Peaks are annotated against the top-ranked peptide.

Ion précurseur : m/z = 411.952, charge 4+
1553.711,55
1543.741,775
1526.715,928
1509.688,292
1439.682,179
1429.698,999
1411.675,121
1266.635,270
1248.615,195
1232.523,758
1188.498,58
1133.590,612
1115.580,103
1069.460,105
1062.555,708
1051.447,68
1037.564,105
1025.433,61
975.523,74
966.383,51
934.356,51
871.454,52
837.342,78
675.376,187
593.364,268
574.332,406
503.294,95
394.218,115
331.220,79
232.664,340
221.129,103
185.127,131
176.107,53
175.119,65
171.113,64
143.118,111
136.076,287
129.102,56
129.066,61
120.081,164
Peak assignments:
- 185.127: y1
- 232.664: y3++
- 593.364: y4
- 871.454: y6
- 1037.564: y7
- 1266.635: y9
- 1429.698: y10
- 1543.741: y11
- 1248.615: y9-H2O
- 1411.675: y10-H2O
- 1526.715: y11-NH3
- 136.076: Imm-Y
Assignment: TNYNDR[Label:13C(6)15N(4)]YDEIR[Label:13C(6)15N(4)]R[Label:13C(6)15N(4)]
Confidence: near certain
Calculated mass: 1643.7794 Da; Share of listed intensity explained: 48%; Protein's organism: Homo sapiens; Measured neutral mass: 1643.779 Da

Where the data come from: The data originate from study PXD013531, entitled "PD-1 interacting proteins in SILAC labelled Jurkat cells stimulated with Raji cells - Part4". Material from Homo sapiens was analysed. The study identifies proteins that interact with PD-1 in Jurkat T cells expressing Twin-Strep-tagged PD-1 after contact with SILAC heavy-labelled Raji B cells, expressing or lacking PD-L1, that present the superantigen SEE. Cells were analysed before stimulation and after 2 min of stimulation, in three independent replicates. Sample conditions: strain: Jurkat T cells with heavy-labelled Raji B cells; material: PD-1-OST affinity-purified complexes from cell lysate; extract: Strep-Tactin affinity purification. enzyme=trypsin. The mass spectrometer was Orbitrap Fusion Lumos. The peak lists were processed by MaxQuant, which moves fragments of known charge to their 1+ m/z.